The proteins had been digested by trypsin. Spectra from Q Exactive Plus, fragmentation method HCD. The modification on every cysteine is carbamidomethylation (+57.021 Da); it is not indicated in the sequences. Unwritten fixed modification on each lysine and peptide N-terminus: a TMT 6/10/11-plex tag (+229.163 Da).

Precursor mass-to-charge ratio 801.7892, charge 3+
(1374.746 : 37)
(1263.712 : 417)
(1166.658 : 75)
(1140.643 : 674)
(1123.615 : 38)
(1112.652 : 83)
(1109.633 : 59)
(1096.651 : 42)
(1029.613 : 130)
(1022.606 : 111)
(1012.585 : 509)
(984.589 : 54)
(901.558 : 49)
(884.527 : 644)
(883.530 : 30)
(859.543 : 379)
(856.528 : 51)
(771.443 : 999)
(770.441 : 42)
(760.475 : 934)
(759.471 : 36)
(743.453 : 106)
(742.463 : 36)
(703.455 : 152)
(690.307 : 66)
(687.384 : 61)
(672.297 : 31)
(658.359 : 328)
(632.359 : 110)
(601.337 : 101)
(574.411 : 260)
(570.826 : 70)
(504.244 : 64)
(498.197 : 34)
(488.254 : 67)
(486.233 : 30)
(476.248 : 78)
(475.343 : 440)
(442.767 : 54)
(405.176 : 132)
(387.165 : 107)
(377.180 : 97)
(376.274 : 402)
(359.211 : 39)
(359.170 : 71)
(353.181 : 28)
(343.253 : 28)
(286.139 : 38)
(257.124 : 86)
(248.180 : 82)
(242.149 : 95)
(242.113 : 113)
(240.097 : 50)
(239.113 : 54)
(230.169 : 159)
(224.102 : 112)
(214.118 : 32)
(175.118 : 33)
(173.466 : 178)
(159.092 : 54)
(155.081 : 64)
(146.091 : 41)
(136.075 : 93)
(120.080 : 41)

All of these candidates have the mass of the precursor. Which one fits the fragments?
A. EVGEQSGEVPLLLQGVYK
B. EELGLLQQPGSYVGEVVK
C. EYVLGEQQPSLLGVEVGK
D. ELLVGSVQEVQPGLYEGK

EELGLLQQPGSYVGEVVK (B). For the b and y ions, the match counts are 2 for A, 19 for B, 3 for C and 2 for D.

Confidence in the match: 99%
Assigned peaks:
m/z 376.274: y_1
m/z 475.343: y_2
m/z 574.411: y_3
m/z 703.455: y_4
m/z 760.475: y_5
m/z 859.543: y_6
m/z 1022.606: y_7
m/z 1109.633: y_8
m/z 1166.658: y_9
m/z 1263.712: y_10
m/z 632.359: y_10^2+
m/z 359.211: b_1
m/z 488.254: b_2
m/z 601.337: b_3
m/z 658.359: b_4
m/z 771.443: b_5
m/z 884.527: b_6
m/z 1012.585: b_7
m/z 1140.643: b_8
m/z 742.463: y_5-18
m/z 743.453: y_5-17
m/z 1374.746: y_11-17
m/z 687.384: y_11-18^2+
m/z 1123.615: b_8-17
m/z 856.528: a_6
m/z 984.589: a_7
m/z 1112.652: a_8
m/z 155.081: int(PG)
m/z 224.102: int(PGS-18)
m/z 242.113: int(PGS)
m/z 242.149: int(LQ)
m/z 257.124: int(QQ)
m/z 286.139: int(VGE)
m/z 405.176: int(PGSY)
m/z 504.244: int(PGSYV)
m/z 136.075: Y immonium
m/z 230.169: cleaved tag